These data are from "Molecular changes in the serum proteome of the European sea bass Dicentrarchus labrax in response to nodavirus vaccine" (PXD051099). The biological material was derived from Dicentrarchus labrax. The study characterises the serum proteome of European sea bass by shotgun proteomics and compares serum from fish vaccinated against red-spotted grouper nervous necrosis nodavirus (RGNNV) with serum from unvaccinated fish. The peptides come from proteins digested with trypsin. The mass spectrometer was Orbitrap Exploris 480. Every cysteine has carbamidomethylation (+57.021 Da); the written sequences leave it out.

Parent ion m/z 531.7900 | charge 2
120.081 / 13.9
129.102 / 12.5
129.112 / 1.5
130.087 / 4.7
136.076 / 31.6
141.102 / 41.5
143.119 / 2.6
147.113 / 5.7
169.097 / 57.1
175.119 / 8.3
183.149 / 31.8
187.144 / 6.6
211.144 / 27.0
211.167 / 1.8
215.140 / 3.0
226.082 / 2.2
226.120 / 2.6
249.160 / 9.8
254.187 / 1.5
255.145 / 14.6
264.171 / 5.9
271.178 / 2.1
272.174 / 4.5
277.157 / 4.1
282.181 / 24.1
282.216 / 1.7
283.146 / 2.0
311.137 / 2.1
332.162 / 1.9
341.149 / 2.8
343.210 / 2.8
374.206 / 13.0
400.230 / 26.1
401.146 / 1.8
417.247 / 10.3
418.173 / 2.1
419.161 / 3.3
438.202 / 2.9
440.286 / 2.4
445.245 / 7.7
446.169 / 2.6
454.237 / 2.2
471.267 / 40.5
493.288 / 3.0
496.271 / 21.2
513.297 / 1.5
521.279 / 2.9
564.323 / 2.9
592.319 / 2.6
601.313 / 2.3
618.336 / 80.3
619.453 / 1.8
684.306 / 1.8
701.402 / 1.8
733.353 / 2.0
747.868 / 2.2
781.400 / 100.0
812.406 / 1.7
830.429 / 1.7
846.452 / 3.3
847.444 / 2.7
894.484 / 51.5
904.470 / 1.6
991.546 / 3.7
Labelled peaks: F immonium 120.081 | R immonium 129.112 | Y immonium 136.076 | a2 141.102 | b2 169.097 | y1 175.119 | PL-CO internal 183.149 | PL internal 211.144 | GAP internal 226.120 | LY-CO internal 249.160 | a3 254.187 | y2-NH3 255.145 | b3-H2O 264.171 | y2 272.174 | LY internal 277.157 | b3 282.181 | YF-CO internal 283.146 | YF internal 311.137 | y3 343.210 | PLY internal 374.206 | y4 400.230 | a4 417.247 | b4 445.245 | y5-NH3 454.237 | y5 471.267 | y9²⁺ 496.271 | PLYF internal 521.279 | y6-NH3 601.313 | y6 618.336 | y7 781.400 | y8 894.484
Call: APLYFAGAPR
Match probability: 99%
Mods: none; Monoisotopic mass: 1061.5658 Da; Precursor error: -0.3 ppm; Backbone bonds with an ion: 9 of 9; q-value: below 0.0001; Measured neutral mass: 1061.565 Da